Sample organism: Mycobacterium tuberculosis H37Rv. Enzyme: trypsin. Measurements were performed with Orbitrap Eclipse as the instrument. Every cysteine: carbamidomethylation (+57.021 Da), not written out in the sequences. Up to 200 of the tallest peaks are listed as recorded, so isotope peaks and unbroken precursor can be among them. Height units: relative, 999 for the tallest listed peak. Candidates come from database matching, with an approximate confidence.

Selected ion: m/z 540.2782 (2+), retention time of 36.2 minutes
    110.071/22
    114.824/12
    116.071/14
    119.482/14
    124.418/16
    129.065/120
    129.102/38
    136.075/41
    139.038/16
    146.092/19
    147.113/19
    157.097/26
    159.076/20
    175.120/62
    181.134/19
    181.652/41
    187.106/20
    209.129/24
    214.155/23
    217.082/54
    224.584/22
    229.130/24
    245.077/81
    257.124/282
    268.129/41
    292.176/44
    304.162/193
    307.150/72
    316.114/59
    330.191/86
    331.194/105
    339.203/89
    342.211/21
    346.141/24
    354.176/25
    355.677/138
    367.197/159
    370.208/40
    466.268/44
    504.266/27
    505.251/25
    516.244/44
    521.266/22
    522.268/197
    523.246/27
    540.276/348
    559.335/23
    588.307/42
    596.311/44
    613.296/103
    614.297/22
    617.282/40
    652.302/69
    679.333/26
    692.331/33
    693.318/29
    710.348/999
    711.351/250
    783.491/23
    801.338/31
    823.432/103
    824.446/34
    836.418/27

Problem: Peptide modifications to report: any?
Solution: No, there is none to report.

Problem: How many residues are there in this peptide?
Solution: Residue count: 10.

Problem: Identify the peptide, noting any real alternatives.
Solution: GAQIPPPDER (99%)

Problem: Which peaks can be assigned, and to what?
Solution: 129.07 b(2), 175.12 y(1), 217.08 int(DE-CO), 229.13 a(3), 245.08 int(DE), 257.12 b(3), 304.16 y(2), 307.15 y(5)^2, 339.20 int(QIP), 342.21 a(4), 355.68 y(6)^2, 370.21 b(4), 516.24 y(4), 540.28 prec^2, 613.30 y(5), 614.30 y(5) 13C, 692.33 y(6)-H2O, 693.32 y(6)-NH3, 710.35 y(6), 711.35 y(6) 13C, 823.43 y(7)

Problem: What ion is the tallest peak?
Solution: That's y(6) at m/z 710.348, in other words the last 6 residues (PPPDER), charge 1+.

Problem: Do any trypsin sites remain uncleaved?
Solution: None.